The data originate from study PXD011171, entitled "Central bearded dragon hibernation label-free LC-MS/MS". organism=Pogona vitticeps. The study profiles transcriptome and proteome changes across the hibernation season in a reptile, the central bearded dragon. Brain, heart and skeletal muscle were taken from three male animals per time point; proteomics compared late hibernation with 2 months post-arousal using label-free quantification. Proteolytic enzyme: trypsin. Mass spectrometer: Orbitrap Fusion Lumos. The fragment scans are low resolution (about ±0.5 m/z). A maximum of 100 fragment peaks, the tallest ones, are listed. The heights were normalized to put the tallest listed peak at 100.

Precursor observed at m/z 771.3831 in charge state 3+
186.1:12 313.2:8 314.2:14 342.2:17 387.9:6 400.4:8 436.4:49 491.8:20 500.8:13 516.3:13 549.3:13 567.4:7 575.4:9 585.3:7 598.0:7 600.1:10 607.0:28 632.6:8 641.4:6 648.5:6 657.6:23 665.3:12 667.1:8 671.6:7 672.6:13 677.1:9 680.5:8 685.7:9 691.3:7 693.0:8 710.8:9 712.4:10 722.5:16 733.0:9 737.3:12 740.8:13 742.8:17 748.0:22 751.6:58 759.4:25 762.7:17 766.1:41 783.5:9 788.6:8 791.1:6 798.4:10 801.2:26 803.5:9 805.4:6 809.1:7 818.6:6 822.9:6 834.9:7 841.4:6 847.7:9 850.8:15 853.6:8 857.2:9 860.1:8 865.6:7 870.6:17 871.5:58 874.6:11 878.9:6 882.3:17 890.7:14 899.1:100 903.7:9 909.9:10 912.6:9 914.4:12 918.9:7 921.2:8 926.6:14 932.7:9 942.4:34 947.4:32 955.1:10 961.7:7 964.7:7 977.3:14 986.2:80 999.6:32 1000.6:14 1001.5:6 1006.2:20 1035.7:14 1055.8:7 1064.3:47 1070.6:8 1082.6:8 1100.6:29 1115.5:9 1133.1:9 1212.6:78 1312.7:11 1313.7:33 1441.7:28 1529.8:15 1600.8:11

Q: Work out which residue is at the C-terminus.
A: Arginine, written R.

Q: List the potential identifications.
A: GKGVSSPVASETPDEPPKGETSR
Confidence: confident
Lower-ranked matches: nothing close

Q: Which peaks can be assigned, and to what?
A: 549.3 [y5]; 387.9 [y7^2 +PK]; 871.5 [y8 +P]; 1115.5 [y10 +DE]; 1212.6 [y11 +P]; 607.0 [y11^2]; 1313.7 [y12 +T]; 657.6 [y12^2]; 1529.8 [y14 +SE]; 1600.8 [y15 +A]; 801.2 [y15^2]; 850.8 [y16^2 +V]; 567.4 [y16^3]; 899.1 [y17^2 +P]; 942.4 [y18^2 +S]; 986.2 [y19^2 +S]; 1035.7 [y20^2 +V]; 1064.3 [y21^2 +G]; 186.1 [b2 +GK]; 342.2 [b4 +GV]; 516.3 [b6 +SS]; 712.4 [b8 +PV]; 783.5 [b9 +A]; 870.6 [b10 +S]; 999.6 [b11 +E]; 1100.6 [b12 +T]; 1312.7 [b14 +PD]; 1441.7 [b15 +E]; 818.6 [b17^2 +PP]; 598.0 [y11-H2O^2]; 841.4 [y16-H2O^2]; 1082.6 [b12-H2O]; 314.2 [a4]

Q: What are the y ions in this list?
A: y5, y7, y8, y10, y11, y12, y14, y15, y16, y17, y18, y19, y20 and y21.

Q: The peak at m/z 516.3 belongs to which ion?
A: The annotation at m/z 516.3 is b6, which stands for the first 6 residues (GKGVSS), charge 1+.

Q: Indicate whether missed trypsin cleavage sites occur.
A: missed=2; after K2 and K18.